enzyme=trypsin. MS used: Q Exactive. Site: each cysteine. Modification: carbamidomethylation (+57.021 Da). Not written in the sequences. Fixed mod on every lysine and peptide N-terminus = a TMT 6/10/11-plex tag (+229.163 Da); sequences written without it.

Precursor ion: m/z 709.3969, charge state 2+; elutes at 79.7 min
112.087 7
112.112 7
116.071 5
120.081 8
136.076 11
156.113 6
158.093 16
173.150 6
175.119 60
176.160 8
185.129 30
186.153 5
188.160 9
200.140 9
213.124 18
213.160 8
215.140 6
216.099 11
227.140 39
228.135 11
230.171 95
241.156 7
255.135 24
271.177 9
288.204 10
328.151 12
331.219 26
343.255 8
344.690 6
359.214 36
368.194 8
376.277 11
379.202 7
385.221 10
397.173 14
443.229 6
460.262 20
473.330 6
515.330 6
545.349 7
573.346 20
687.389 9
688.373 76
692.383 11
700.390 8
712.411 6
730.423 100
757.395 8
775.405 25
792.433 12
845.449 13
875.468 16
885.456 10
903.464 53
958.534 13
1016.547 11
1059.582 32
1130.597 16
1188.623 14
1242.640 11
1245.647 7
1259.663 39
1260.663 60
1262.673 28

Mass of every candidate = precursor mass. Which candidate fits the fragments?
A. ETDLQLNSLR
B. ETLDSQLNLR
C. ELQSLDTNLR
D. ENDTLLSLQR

B (ETLDSQLNLR). Matched b and y ions stand at 9 for A, 15 for B, 7 for C and 3 for D.

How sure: 0.99
Fragment annotation:
  112.087 R-NH3 immonium
  158.093 y1-NH3
  175.119 y1
  200.140 internal-LN-CO
  215.140 internal-TL
  216.099 internal-SQ
  228.135 internal-LN
  230.171 intact tag
  271.177 y2-NH3
  288.204 y2
  331.219 a1
  359.214 b1
  385.221 y3-NH3
  443.229 internal-SQLN
  460.262 b2
  515.330 y4
  545.349 a3
  573.346 b3
  688.373 b4
  700.390 precursor-H2O++
  712.411 y6-H2O
  730.423 y6
  757.395 b5-H2O
  775.405 b5
  845.449 y7
  875.468 a6
  885.456 b6-H2O
  903.464 b6
  958.534 y8
  1016.547 b7
  1059.582 y9
  1130.597 b8